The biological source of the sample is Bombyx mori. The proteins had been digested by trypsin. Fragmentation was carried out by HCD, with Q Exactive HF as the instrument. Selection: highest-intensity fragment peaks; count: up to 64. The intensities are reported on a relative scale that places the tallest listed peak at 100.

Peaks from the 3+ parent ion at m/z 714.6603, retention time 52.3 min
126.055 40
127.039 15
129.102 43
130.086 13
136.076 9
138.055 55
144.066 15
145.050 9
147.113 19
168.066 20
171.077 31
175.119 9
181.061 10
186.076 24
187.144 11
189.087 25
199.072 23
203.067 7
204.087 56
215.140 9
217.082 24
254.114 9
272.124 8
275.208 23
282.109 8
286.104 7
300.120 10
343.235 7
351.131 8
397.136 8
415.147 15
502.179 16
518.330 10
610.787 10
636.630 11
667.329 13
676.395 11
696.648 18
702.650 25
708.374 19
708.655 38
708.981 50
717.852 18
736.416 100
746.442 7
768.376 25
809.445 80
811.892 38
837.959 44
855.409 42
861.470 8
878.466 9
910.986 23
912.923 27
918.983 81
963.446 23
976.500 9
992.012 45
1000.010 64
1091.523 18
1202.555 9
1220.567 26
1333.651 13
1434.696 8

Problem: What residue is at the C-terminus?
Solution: K = lysine.

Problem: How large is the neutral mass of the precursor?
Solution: M = (m/z − 1.00728) × 3 = 2140.959 Da.

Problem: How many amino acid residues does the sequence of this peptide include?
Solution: Number of residues: 19.

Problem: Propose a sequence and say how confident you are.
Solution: ESTDSSTTLEDDDLDKDKK
P(correct): 99%

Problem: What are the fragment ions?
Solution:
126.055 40 unassigned
127.039 15 unassigned
129.102 43 y1-18
130.086 13 y1-17
136.076 9 unassigned
138.055 55 unassigned
144.066 15 unassigned
145.050 9 unassigned
147.113 19 y1
168.066 20 unassigned
171.077 31 unassigned
175.119 9 unassigned
181.061 10 unassigned
186.076 24 unassigned
187.144 11 unassigned
189.087 25 a2
199.072 23 b2-18
203.067 7 unassigned
204.087 56 unassigned
215.140 9 unassigned
217.082 24 b2
254.114 9 unassigned
272.124 8 unassigned
275.208 23 y2
282.109 8 unassigned
286.104 7 unassigned
300.120 10 b3-18
343.235 7 unassigned
351.131 8 unassigned
397.136 8 unassigned
415.147 15 b4-18
502.179 16 b5-18
518.330 10 y4
610.787 10 y10(2+)
636.630 11 unassigned
667.329 13 y11(2+)
676.395 11 unassigned
696.648 18 unassigned
702.650 25 unassigned
708.374 19 unassigned
708.655 38 parent-18(3+)
708.981 50 parent-17(3+)
717.852 18 y12(2+)
736.416 100 unassigned
746.442 7 y6
768.376 25 y13(2+)
809.445 80 unassigned
811.892 38 y14(2+)
837.959 44 unassigned
855.409 42 y15(2+)
861.470 8 y7
878.466 9 unassigned
910.986 23 unassigned
912.923 27 y16(2+)
918.983 81 unassigned
963.446 23 y17(2+)
976.500 9 y8
992.012 45 unassigned
1000.010 64 unassigned
1091.523 18 y9
1202.555 9 y10-18
1220.567 26 y10
1333.651 13 y11
1434.696 8 y12

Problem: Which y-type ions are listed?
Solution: y1, y2, y4, y6, y7, y8, y9, y10, y11, y12, y13, y14, y15, y16 and y17.